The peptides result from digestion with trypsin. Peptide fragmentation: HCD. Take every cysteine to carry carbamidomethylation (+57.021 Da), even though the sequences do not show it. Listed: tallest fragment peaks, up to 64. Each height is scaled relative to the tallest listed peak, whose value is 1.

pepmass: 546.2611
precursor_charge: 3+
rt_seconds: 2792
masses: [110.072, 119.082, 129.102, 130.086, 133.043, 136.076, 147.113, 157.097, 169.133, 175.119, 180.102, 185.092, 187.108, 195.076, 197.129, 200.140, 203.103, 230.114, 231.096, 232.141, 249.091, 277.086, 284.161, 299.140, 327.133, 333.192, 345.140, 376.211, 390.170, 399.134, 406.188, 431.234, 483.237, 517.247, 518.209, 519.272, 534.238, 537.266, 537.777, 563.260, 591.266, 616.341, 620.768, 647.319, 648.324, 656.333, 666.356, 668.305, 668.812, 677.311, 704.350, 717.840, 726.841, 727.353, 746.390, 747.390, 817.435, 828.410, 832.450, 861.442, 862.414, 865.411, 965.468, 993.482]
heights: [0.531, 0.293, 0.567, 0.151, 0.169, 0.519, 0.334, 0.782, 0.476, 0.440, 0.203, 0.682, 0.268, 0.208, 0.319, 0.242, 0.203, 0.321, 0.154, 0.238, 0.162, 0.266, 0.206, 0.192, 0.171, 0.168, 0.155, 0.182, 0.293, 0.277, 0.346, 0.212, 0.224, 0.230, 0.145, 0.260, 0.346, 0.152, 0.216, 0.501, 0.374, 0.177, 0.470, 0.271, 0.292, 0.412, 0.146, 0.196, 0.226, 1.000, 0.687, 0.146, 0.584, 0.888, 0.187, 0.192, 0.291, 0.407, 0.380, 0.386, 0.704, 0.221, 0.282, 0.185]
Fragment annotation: imm(H) = 110.072 | imm(C(cam)) = 133.043 | a2+ = 157.097 | y1+ = 175.119 | b2+ = 185.092 | b3+ = 284.161 | y3+ = 406.188 | y8++ = 483.237 | y13+++ = 517.247 | y4+ = 519.272 | y9++ = 563.260 | y10++ = 620.768 | y5+ = 656.333 | y11-H2O++ = 668.305 | y11-H2O++ M+1 = 668.812 | y11++ = 677.311 | y12-H2O++ = 717.840 | y12++ = 726.841 | y6+ = 727.353 | y7+ = 828.410 | y8+ = 965.468
Candidate peptides:
  SPVLDCHTAHIACR [near certain]
Modifications: only the fixed ones; Mass error: +0.3 ppm; Share of listed intensity explained: 43%; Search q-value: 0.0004; Specificity: one end was not made by the enzyme; Order not shown by the fragments: A12-C13